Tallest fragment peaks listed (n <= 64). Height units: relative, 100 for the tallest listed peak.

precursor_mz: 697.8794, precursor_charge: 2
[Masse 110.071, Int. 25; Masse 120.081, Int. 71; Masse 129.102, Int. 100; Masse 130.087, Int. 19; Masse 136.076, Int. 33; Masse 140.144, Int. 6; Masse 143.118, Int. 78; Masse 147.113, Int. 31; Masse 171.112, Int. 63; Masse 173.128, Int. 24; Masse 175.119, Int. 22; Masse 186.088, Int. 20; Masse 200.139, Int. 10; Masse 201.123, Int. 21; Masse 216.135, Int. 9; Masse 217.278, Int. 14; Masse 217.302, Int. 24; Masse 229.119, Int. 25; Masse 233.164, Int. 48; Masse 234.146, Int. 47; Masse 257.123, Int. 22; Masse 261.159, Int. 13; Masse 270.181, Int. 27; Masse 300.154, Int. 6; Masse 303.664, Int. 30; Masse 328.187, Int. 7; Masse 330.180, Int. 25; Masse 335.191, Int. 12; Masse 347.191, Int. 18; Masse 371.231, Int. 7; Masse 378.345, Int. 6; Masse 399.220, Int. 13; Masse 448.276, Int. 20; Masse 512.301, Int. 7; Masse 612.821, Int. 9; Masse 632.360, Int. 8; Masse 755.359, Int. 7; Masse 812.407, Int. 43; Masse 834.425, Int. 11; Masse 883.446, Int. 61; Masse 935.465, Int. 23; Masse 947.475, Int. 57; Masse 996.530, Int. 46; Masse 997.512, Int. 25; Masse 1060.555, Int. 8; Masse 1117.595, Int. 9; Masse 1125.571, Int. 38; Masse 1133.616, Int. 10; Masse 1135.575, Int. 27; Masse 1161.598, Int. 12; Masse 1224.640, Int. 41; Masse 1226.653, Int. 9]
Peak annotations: y_1-H2O (129.10) | y_1-NH3 (130.09) | a_2 (143.12) | y_1 (147.11) | b_2 (171.11) | int VE-CO (201.12) | y_2-H2O (216.14) | int VE (229.12) | y_2 (234.15) | b_3 (270.18) | int VVE (328.19) | y_3 (335.19) | b_4 (399.22) | y_4 (448.28) | b_5 (512.30) | y_12^2+ (612.82) | y_8 (812.41) | y_9 (883.45) | b_10 (947.48) | y_10 (996.53) | b_11 (1060.56) | y_11 (1125.57) | a_12 (1133.62) | b_12 (1161.60) | y_12 (1224.64)
Top candidate: AVVELAGVADITSK plus a sodium ion in place of a proton (+21.982 Da), site not determined
Certainty: 90%
Protein: Small ribosomal subunit protein uS5 (rpsE, P59125)
Organism: Streptococcus mutans
Neutral mass: 1393.744 Da

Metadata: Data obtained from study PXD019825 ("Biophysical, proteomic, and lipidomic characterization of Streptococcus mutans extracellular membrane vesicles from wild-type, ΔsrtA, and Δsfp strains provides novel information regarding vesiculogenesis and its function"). Origin (species): Streptococcus mutans serotype C. Sample conditions: material: cytoplasmic membrane; medium: Terleckyj defined medium; genotype: wild type. Protein digestion was performed with trypsin. Note that the instrument was Q Exactive HF.